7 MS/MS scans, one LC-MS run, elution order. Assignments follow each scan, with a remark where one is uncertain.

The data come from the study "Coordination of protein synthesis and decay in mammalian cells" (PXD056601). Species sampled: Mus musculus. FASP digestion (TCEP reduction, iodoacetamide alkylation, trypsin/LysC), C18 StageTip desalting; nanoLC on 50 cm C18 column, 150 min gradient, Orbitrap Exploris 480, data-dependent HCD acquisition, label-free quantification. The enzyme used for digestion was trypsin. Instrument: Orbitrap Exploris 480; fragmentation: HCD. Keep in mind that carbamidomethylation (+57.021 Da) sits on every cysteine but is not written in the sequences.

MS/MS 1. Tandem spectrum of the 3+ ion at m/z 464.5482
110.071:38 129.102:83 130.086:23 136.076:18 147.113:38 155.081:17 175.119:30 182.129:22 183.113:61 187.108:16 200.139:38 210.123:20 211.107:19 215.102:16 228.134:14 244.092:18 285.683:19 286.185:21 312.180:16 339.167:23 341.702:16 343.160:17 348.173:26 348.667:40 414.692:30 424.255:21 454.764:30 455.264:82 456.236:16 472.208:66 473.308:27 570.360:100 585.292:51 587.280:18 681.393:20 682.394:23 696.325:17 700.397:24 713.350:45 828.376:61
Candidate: EASSSTELHSSEK (0.60)
Measured neutral mass: 1390.623 Da
Explained peaks:
147.113  y1
587.280  y5
129.102  y1-H2O
130.086  y1-NH3
110.071  imm H
Another precursor seems to contribute: VDQICHR/2 at m/z 464.23, with y1 175.119, b2 215.102, y2 312.180, b3 343.160, y3 472.208, y4 585.292, y5 713.350, y6 828.376

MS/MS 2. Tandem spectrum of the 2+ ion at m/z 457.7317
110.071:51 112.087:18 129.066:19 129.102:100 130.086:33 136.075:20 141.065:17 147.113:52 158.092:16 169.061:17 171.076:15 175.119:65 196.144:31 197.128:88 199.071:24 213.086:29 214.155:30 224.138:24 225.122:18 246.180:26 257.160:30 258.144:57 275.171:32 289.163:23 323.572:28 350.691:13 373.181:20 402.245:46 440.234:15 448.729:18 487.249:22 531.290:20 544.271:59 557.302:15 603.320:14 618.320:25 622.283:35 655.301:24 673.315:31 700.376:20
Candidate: QLEGPDQK (0.99)
PTMs: none
Monoisotopic mass: 913.4505 Da
Mass error: -1.8 ppm
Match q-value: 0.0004
Protein's organism: Mus musculus
Measured neutral mass: 913.449 Da
Explained peaks:
147.113  y1
275.171  y2
487.249  y4
544.271  y5
673.315  y6
129.102  y1-H2O
130.086  y1-NH3
257.160  y2-H2O
258.144  y2-NH3
655.301  y6-H2O
224.138  b2-H2O
225.122  b2-NH3
622.283  b6-H2O
214.155  a2
448.729  prec-H2O(2+)

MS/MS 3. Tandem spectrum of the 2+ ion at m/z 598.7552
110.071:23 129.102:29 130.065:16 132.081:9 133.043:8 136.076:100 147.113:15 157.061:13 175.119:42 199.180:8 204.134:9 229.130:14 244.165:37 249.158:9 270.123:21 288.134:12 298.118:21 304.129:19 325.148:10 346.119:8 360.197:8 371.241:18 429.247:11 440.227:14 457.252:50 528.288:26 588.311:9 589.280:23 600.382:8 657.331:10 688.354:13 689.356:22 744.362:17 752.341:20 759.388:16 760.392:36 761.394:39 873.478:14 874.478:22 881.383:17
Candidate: EWEYCGQPK (0.99)
PTMs: only the fixed ones
Monoisotopic mass: 1195.4968 Da
Mass error: -0.8 ppm
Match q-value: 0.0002
Protein's organism: Mus musculus
Measured neutral mass: 1195.496 Da
Explained peaks:
147.113  y1
244.165  y2
429.247  y4
589.280  y5
752.341  y6
881.383  y7
129.102  y1-H2O
298.118  b2-H2O
288.134  a2
346.119  int(CGQ)
133.043  imm C(cam)
136.076  imm Y
Another precursor seems to contribute: KVEYTLGEESEAPGQR/3 at m/z 598.30, with y1 175.119, y3 360.197, y4 457.252, y5 528.288, y6 657.331, y7 744.362

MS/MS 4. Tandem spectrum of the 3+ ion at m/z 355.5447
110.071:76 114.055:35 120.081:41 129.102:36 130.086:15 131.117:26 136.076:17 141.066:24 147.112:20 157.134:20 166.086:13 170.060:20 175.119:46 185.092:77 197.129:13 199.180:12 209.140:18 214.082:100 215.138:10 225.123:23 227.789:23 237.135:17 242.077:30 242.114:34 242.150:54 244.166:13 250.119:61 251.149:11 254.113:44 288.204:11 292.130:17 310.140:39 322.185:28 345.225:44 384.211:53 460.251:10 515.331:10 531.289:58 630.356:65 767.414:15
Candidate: IALHVADGLR (0.99)
PTMs: none
Monoisotopic mass: 1063.6138 Da
Mass error: -1.5 ppm
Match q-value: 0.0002
Protein's organism: Mus musculus
Measured neutral mass: 1063.612 Da
Explained peaks:
175.119  y1
288.204  y2
345.225  y3
460.251  y4
531.289  y5
630.356  y6
767.414  y7
384.211  y7(2+)
157.134  a2
322.185  int(ALH)
110.071  imm H

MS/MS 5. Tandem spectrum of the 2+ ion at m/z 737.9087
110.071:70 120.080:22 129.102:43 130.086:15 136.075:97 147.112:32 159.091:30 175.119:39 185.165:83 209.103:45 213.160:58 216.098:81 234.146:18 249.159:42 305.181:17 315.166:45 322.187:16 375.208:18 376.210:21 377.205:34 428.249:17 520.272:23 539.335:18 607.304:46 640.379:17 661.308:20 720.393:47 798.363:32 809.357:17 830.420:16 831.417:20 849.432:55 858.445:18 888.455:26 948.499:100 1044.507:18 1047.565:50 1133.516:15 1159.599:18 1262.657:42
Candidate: LVSQVVELSSQASK (0.99)
PTMs: none
Monoisotopic mass: 1473.8039 Da
Mass error: -0.7 ppm
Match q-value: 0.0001
Protein's organism: Mus musculus
Measured neutral mass: 1473.803 Da
Explained peaks:
147.112  y1
234.146  y2
305.181  y3
520.272  y5
607.304  y6
720.393  y7
849.432  y8
948.499  y9
1047.565  y10
1262.657  y12
213.160  b2
428.249  b4
129.102  y1-H2O
130.086  y1-NH3
831.417  y8-H2O
185.165  a2
216.098  int(SQ)
315.166  int(VSQ)

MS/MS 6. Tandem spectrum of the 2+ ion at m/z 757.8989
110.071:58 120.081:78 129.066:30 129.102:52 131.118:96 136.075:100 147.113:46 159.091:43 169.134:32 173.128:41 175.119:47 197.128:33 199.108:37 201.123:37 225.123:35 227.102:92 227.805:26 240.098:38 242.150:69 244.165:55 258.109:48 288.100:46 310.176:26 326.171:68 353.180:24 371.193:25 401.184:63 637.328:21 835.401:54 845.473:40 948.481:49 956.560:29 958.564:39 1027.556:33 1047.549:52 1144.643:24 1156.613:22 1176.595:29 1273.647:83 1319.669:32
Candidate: LQPEVITNYFYK (0.99)
PTMs: none
Monoisotopic mass: 1513.7817 Da
Mass error: +1.0 ppm
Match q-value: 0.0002
Measured neutral mass: 1513.783 Da
Explained peaks:
147.113  y1
310.176  y2
835.401  y6
948.481  y7
1047.549  y8
1176.595  y9
1273.647  y10
637.328  y10(2+)
242.150  b2
129.102  y1-H2O
225.123  b2-NH3
326.171  int(PEV)
120.081  imm F
136.075  imm Y

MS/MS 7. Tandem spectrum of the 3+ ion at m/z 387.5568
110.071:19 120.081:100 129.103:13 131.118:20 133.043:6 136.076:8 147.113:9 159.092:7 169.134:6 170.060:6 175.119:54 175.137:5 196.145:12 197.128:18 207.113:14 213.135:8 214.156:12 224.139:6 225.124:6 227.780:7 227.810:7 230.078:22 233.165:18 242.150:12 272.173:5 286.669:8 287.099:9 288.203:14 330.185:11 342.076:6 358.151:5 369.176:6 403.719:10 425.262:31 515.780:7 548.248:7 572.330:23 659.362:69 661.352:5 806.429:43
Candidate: LQLFSFHLR (0.99)
PTMs: none
Monoisotopic mass: 1159.6502 Da
Mass error: -1.4 ppm
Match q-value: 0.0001
Measured neutral mass: 1159.649 Da
Explained peaks:
175.119  y1
288.203  y2
425.262  y3
213.135  y3(2+)
572.330  y4
286.669  y4(2+)
659.362  y5
330.185  y5(2+)
806.429  y6
403.719  y6(2+)
242.150  b2
515.780  y8-NH3(2+)
224.139  b2-H2O
225.124  b2-NH3
214.156  a2
110.071  imm H
120.081  imm F